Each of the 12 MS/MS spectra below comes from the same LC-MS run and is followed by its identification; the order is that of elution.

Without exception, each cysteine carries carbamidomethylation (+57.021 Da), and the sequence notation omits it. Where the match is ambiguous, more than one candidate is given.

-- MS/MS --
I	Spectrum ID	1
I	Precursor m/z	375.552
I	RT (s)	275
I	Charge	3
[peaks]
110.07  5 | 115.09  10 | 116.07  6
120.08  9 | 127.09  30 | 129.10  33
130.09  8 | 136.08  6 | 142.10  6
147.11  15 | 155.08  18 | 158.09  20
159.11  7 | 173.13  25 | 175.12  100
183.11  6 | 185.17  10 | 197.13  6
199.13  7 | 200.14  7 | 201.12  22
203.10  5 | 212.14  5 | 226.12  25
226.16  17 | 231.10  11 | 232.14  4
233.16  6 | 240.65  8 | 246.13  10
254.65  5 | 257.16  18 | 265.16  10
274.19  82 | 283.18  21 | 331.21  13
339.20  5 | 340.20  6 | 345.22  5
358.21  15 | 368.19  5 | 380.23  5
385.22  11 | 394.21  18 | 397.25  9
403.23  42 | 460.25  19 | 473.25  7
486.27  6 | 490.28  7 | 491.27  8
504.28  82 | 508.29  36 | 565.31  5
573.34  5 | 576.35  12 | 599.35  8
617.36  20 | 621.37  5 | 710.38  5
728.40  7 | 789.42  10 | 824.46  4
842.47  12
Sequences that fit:
1) GPKPQLTEVR | 0.99
Theoretical neutral mass: 1123.6350 Da
Peak labels: y1 +R = 175.12; y2 +V = 274.19; y3 +E = 403.23; y4 +T = 504.28; y5 +L = 617.36; y7 +PQ = 842.47; b2 +GP = 155.08; b3 +K = 283.18; b4 +P = 380.23; b5 +Q = 508.29; b5^2+ = 254.65; b6 +L = 621.37; y1-NH3 = 158.09; y2-NH3 = 257.16; y3-H2O = 385.22; y4-H2O = 486.27; y5-H2O = 599.35; y6-NH3 = 728.40; y7-H2O = 824.46; b3-H2O = 265.16; b5-H2O = 490.28; b5-NH3^2+ = 246.13; a2 = 127.09; int. TE-CO = 203.10; int. PQ = 226.12; int. PK = 226.16; int. TE = 231.10; int. PQL = 339.20

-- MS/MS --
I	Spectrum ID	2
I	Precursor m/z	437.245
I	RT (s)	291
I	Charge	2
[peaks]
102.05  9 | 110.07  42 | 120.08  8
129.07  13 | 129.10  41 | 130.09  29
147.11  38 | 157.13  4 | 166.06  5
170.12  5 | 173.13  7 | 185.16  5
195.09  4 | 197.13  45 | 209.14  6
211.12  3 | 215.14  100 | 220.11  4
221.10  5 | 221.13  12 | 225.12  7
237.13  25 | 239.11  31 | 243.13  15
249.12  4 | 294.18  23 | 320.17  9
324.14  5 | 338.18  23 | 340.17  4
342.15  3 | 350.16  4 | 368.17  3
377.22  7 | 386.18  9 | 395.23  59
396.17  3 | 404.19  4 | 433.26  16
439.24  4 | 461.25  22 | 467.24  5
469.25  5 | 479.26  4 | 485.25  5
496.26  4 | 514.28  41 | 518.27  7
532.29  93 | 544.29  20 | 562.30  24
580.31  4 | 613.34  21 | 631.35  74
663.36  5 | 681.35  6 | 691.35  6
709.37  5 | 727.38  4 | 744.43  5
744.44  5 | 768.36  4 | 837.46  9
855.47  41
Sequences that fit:
1) EIVHTFK | 0.99
Theoretical neutral mass: 872.4756 Da
Peak labels: y1 +K = 147.11; y2 +F = 294.18; y3 +T = 395.23; y4 +H = 532.29; y5 +V = 631.35; y6 +I = 744.44; b2 +EI = 243.13; b4 +VH = 479.26; b5 +T = 580.31; b6 +F = 727.38; y1-H2O = 129.10; y1-NH3 = 130.09; y3-H2O = 377.22; y4-H2O = 514.28; y5-H2O = 613.34; b2-H2O = 225.12; b4-H2O = 461.25; b5-H2O = 562.30; b6-H2O = 709.37; a1 = 102.05; a2 = 215.14; int. VH-CO = 209.14; int. HT-CO = 211.12; int. HT-H2O = 221.10; int. TF-CO = 221.13; int. VH = 237.13; int. HT = 239.11; int. TF = 249.12; int. VHT-H2O = 320.17; int. VHT = 338.18; int. HTF-H2O = 368.17; int. HTF = 386.18; int. VHTF = 485.25; immonium H = 110.07; immonium F = 120.08

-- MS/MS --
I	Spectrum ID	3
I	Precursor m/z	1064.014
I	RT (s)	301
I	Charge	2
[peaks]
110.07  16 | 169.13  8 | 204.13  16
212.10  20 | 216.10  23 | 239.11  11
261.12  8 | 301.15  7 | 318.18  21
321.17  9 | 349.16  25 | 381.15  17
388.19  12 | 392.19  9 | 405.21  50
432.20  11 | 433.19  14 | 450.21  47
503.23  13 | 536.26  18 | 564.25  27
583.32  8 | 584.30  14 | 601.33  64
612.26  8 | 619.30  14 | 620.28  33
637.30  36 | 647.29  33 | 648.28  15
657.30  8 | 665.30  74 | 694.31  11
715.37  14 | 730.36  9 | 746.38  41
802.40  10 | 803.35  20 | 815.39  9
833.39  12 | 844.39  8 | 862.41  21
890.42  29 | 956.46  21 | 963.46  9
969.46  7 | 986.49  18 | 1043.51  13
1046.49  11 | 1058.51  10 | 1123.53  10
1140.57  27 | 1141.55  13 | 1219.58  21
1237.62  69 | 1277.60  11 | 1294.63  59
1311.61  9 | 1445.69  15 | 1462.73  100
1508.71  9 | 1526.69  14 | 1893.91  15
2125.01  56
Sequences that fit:
1) SQPNHTPAGPPGPSSNPVSNGK | 0.90
2) SQPHNTPAGPPGPSSNPVSNGK | 0.05
Theoretical neutral mass: 2126.0141 Da
Peak labels (top candidate): y2 +GK = 204.13; y3 +N = 318.18; y4 +S = 405.21; y6 +PV = 601.33; y7 +N = 715.37; y8 +S = 802.40; y10 +PS = 986.49; y11 +G = 1043.51; y12 +P = 1140.57; y13 +P = 1237.62; y14 +G = 1294.63; y16 +PA = 1462.73; y20^2+ = 956.46; b2 +SQ = 216.10; b5 +PNH = 564.25; b6 +T = 665.30; b8 +PA = 833.39; b9 +G = 890.42; b12 +PPG = 1141.55; b16 = 1526.69; y3-NH3 = 301.15; y4-NH3 = 388.19; y6-H2O = 583.32; y6-NH3 = 584.30; y14-NH3 = 1277.60; y16-NH3 = 1445.69; y20-H2O = 1893.91; b6-H2O = 647.29; b6-NH3 = 648.28; b8-H2O = 815.39; b10-H2O = 969.46; b12-H2O = 1123.53; a5 = 536.26; a9 = 862.41; int. PN = 212.10; int. HT = 239.11; int. PNH = 349.16; int. PNHT = 450.21; immonium H = 110.07

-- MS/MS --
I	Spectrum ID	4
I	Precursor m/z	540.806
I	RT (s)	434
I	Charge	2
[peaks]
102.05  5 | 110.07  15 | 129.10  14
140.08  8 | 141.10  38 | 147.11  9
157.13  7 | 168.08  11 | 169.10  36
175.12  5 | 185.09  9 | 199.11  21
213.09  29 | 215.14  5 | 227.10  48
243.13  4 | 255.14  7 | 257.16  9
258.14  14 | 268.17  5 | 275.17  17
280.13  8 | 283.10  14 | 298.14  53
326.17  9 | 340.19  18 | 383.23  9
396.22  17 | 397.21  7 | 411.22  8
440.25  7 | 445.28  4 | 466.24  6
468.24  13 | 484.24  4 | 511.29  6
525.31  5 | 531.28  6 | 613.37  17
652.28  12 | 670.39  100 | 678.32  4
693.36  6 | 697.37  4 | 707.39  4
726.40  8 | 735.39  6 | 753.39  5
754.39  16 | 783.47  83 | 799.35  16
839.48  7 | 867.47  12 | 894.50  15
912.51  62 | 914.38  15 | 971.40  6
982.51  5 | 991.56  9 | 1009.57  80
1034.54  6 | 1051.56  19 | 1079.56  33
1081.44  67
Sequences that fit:
1) APELGAPGIQK | 0.99
Theoretical neutral mass: 1079.5975 Da
Peak labels: y1 +K = 147.11; y2 +Q = 275.17; y4 +GI = 445.28; y6 +AP = 613.37; y7 +G = 670.39; y8 +L = 783.47; y9 +E = 912.51; y10 +P = 1009.57; b2 +AP = 169.10; b3 +E = 298.14; b4 +L = 411.22; b5 +G = 468.24; b8 +APG = 693.36; y1-H2O = 129.10; y2-H2O = 257.16; y2-NH3 = 258.14; y5-NH3 = 525.31; y9-H2O = 894.50; y10-H2O = 991.56; b3-H2O = 280.13; a2 = 141.10; a4 = 383.23; a5 = 440.25; int. PE-CO = 199.11; int. EL-CO = 215.14; int. PE = 227.10; int. EL = 243.13; int. PGI = 268.17; int. PEL = 340.19; int. PGIQ = 396.22; int. PELG = 397.21; immonium E = 102.05

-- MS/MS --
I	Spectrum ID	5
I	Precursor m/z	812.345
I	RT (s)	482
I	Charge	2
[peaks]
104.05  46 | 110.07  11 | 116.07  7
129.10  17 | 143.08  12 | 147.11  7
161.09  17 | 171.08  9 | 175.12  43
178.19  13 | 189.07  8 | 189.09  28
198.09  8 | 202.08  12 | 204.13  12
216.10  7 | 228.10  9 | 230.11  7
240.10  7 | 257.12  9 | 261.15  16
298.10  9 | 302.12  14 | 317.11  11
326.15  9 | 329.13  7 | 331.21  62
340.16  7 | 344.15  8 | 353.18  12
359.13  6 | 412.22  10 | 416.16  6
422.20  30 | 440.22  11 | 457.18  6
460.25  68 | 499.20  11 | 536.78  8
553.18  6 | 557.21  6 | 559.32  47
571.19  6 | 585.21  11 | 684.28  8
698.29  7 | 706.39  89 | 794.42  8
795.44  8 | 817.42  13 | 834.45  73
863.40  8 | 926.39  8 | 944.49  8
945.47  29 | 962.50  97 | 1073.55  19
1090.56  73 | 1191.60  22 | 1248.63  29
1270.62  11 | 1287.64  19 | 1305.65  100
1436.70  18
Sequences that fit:
1) NSDMHLLDM[Oxidation]ESMGK | 0.85
Theoretical neutral mass: 1622.6739 Da
Peak labels: y1 +K = 147.11; y2 +G = 204.13; y4 +SM = 422.20; b2 +NS = 202.08; b3 +D = 317.11; b5 +MH = 585.21; b6 +L = 698.29; b8 +LD = 926.39; y1-H2O = 129.10; a5 = 557.21; immonium M = 104.05; immonium H = 110.07

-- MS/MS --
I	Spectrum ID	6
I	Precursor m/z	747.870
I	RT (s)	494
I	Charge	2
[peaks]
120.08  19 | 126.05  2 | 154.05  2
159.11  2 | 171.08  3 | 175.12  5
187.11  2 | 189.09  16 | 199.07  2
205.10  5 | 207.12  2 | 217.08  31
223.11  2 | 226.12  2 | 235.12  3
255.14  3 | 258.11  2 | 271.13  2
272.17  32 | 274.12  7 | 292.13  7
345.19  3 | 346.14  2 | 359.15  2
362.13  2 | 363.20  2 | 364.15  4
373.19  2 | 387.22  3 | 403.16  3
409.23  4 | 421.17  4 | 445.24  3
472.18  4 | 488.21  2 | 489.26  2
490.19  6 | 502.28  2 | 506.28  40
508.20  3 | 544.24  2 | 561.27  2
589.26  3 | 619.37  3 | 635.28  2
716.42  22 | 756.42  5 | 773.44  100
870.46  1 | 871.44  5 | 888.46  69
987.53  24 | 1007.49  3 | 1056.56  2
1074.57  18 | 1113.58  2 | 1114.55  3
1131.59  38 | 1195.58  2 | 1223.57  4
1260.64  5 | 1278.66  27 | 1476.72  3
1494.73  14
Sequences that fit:
1) SEFGSVDGPLPHPR | 0.99
Theoretical neutral mass: 1493.7263 Da
Peak labels: y1 +R = 175.12; y2 +P = 272.17; y3 +H = 409.23; y4 +P = 506.28; y5 +L = 619.37; y6 +P = 716.42; y7 +G = 773.44; y7^2+ = 387.22; y8 +D = 888.46; y9 +V = 987.53; y10 +S = 1074.57; y11 +G = 1131.59; y12 +F = 1278.66; b2 +SE = 217.08; b3 +F = 364.15; b4 +G = 421.17; b5 +S = 508.20; b12 = 1223.57; y2-NH3 = 255.14; y7-NH3 = 756.42; y8-H2O = 870.46; y8-NH3 = 871.44; y10-H2O = 1056.56; y11-H2O = 1113.58; y11-NH3 = 1114.55; y12-H2O = 1260.64; b2-H2O = 199.07; b3-H2O = 346.14; b4-H2O = 403.16; b5-H2O = 490.19; b6-H2O = 589.26; a2 = 189.09; a12 = 1195.58; prec = 1494.73; int. SV-CO = 159.11; int. SV = 187.11; int. FG = 205.10; int. PH-CO = 207.12; int. PH = 235.12; int. FGS-H2O = 274.12; int. FGS = 292.13; int. GSVD = 359.15; immonium F = 120.08

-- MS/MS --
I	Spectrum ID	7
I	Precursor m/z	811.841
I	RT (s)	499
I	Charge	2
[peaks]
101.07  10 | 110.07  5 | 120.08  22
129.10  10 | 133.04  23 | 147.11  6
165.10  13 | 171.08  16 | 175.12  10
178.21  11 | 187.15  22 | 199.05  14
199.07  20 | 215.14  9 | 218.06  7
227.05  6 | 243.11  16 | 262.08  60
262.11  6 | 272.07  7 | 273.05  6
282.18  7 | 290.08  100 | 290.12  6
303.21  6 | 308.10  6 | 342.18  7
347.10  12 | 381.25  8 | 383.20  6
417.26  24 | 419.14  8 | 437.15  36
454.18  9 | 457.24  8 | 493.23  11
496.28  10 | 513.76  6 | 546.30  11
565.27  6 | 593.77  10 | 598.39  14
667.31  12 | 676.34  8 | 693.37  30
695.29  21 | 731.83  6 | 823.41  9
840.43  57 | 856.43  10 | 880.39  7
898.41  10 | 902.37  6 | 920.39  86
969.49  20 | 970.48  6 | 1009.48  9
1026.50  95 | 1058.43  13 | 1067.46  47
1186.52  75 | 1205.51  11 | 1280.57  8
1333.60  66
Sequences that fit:
1) CEFCGEFFENRK | 0.99
Theoretical neutral mass: 1621.6653 Da
Peak labels: y1 +K = 147.11; y2 +R = 303.21; y3 +N = 417.26; y4 +E = 546.30; y5 +F = 693.37; y6 +F = 840.43; y7 +E = 969.49; y8 +G = 1026.50; y8^2+ = 513.76; y9 +C = 1186.52; y9^2+ = 593.77; y10 +F = 1333.60; y10^2+ = 667.31; y11^2+ +E = 731.83; b2 +CE = 290.08; b3 +F = 437.15; y1-H2O = 129.10; y5-NH3 = 676.34; y6-NH3 = 823.41; y8-NH3 = 1009.48; b2-H2O = 272.07; b3-H2O = 419.14; a1 = 133.04; a2 = 262.08; int. CG = 218.06; int. FC = 308.10; int. CGE = 347.10; immonium F = 120.08

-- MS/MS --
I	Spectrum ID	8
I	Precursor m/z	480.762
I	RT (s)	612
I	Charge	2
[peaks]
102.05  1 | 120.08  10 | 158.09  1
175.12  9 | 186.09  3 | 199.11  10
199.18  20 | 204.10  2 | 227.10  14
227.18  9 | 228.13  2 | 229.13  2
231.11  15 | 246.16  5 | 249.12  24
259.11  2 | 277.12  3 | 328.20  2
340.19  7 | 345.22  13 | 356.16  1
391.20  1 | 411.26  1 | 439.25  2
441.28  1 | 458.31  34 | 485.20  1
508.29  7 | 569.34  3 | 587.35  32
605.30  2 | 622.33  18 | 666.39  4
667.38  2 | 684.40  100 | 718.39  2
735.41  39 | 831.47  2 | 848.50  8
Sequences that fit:
1) EFPELVAR | 0.99
Theoretical neutral mass: 959.5076 Da
Peak labels: y1 +R = 175.12; y2 +A = 246.16; y3 +V = 345.22; y4 +L = 458.31; y5 +E = 587.35; y6 +P = 684.40; y7 +F = 831.47; b2 +EF = 277.12; y1-NH3 = 158.09; y2-NH3 = 229.13; y3-NH3 = 328.20; y4-NH3 = 441.28; y5-H2O = 569.34; y6-H2O = 666.39; y6-NH3 = 667.38; b2-H2O = 259.11; b3-H2O = 356.16; b4-H2O = 485.20; a1 = 102.05; a2 = 249.12; int. PE-CO = 199.11; int. PE = 227.10; int. PEL = 340.19; int. PELV = 439.25; immonium F = 120.08

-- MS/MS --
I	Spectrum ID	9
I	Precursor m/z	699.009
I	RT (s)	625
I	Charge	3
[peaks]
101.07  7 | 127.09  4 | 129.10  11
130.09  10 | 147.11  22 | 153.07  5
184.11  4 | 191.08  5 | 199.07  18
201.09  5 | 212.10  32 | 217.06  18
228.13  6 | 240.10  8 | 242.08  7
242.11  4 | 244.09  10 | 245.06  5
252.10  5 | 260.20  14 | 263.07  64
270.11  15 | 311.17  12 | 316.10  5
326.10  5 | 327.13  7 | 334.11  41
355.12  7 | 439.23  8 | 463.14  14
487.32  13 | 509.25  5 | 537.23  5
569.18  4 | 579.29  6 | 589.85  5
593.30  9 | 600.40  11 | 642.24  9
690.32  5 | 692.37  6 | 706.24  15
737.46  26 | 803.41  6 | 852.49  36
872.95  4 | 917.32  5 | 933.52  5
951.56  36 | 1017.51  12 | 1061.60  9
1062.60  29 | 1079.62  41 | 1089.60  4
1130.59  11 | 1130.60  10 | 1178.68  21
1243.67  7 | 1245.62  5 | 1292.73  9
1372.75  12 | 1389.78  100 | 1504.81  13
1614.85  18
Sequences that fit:
1) M[Oxidation]DAEQDPNVQVDHLNLLK | 0.99
Theoretical neutral mass: 2094.0052 Da
Peak labels: y1 +K = 147.11; y2 +L = 260.20; y4 +NL = 487.32; y5 +L = 600.40; y6 +H = 737.46; y7 +D = 852.49; y8 +V = 951.56; y9 +Q = 1079.62; y10 +V = 1178.68; y10^2+ = 589.85; y11 +N = 1292.73; y12 +P = 1389.78; y13 +D = 1504.81; b2 +M[Oxidation]D = 263.07; b3 +A = 334.11; b4 +E = 463.14; b6 +QD = 706.24; b8 +PN = 917.32; y1-H2O = 129.10; y1-NH3 = 130.09; y9-H2O = 1061.60; y9-NH3 = 1062.60; y12-NH3 = 1372.75; y14-H2O = 1614.85; y15-NH3^2+ = 872.95; b2-CH4SO = 199.07; b2-H2O = 245.06; b3-CH4SO = 270.11; b3-H2O = 316.10; b6-CH4SO = 642.24; int. PN-CO = 184.11; int. AE = 201.09; int. PN = 212.10; int. VQ = 228.13; int. QD = 244.09; int. PNV = 311.17; int. DPN = 327.13; int. PNVQ = 439.23; immonium Q = 101.07

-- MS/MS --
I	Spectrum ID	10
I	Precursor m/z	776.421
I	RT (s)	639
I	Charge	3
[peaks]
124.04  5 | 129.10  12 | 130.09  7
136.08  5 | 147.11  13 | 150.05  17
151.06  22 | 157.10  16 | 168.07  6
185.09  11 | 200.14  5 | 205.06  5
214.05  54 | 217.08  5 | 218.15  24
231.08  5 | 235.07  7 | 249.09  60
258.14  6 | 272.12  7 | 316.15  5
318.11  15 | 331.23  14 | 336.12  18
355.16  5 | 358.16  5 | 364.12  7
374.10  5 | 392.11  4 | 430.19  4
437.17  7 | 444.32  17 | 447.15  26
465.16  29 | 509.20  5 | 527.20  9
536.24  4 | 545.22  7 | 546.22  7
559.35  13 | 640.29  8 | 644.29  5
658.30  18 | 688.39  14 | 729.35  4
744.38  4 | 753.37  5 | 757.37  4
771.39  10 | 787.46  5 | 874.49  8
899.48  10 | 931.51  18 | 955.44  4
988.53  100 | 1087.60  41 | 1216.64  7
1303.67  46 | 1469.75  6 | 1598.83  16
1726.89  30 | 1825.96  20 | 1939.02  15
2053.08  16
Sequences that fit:
1) TGSFGDRPARPTLLEQVLNQK | 0.90
Theoretical neutral mass: 2326.2393 Da
Peak labels: y1 +K = 147.11; b15 = 1598.83; b16 +Q = 1726.89; b17 +V = 1825.96; b18 +L = 1939.02; b19 +N = 2053.08; y1-H2O = 129.10; y1-NH3 = 130.09; y2-NH3 = 258.14

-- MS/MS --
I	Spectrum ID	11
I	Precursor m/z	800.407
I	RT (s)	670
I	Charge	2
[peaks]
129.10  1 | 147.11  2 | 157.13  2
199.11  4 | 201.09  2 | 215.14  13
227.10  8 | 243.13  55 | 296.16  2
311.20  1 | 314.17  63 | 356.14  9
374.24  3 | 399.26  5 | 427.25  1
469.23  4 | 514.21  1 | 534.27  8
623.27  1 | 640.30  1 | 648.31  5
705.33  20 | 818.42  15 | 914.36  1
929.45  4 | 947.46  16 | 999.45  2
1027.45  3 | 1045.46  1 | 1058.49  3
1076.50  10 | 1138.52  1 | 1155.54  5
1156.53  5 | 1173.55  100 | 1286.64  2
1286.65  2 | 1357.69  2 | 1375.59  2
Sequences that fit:
1) LEALPEELGNCGGLK | 0.99
Theoretical neutral mass: 1598.7974 Da
Peak labels: y1 +K = 147.11; y4 +GGL = 374.24; y5 +C = 534.27; y6 +N = 648.31; y7 +G = 705.33; y8 +L = 818.42; y9 +E = 947.46; y10 +E = 1076.50; y11 +P = 1173.55; y12 +L = 1286.64; b2 +LE = 243.13; b3 +A = 314.17; b4 +L = 427.25; y1-H2O = 129.10; y9-H2O = 929.45; y10-H2O = 1058.49; y11-H2O = 1155.54; y11-NH3 = 1156.53; b3-H2O = 296.16; a2 = 215.14; a4 = 399.26; int. PE-CO = 199.11; int. EA = 201.09; int. PE = 227.10; int. PEE = 356.14; int. LPEE = 469.23; int. PEELGN = 640.30

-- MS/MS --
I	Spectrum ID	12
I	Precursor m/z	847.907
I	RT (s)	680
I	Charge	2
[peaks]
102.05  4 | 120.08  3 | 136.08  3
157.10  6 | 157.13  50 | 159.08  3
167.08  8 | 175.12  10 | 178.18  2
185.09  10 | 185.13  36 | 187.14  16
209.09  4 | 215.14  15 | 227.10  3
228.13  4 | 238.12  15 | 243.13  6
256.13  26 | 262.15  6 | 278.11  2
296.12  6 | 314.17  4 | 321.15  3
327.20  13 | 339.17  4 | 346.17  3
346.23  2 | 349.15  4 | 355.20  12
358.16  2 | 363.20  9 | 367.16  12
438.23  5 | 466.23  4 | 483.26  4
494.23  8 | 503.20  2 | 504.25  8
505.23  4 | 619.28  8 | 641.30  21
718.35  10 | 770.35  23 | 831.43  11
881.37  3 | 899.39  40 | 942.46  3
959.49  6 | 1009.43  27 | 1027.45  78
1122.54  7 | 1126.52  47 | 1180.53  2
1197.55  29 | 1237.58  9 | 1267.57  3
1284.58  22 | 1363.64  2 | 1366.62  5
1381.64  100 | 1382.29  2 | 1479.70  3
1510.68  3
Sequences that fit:
1) ALEPSAVQEEFMTSR | 0.99
Theoretical neutral mass: 1693.7981 Da
Peak labels: y1 +R = 175.12; y2 +S = 262.15; y3 +T = 363.20; y4 +M = 494.23; y5 +F = 641.30; y6 +E = 770.35; y7 +E = 899.39; y8 +Q = 1027.45; y9 +V = 1126.52; y10 +A = 1197.55; y11 +S = 1284.58; y12 +P = 1381.64; y13 +E = 1510.68; b2 +AL = 185.13; b3 +E = 314.17; y3-NH3 = 346.17; y8-H2O^2+ = 505.23; y10-NH3 = 1180.53; y11-NH3 = 1267.57; y12-H2O = 1363.64; a2 = 157.13; int. PS-CO = 157.10; int. SA = 159.08; int. PS-H2O = 167.08; int. PS = 185.09; int. EP-H2O = 209.09; int. LE-CO = 215.14; int. EP = 227.10; int. VQ = 228.13; int. PSA-H2O = 238.12; int. LE = 243.13; int. PSA = 256.13; int. PSAV = 355.20; int. PSAVQ = 483.26; immonium E = 102.05; immonium F = 120.08

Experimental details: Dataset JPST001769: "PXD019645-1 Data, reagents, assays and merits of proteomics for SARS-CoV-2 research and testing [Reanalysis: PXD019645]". Protease used: trypsin. The experiment used Orbitrap Fusion Lumos as its mass spectrometer.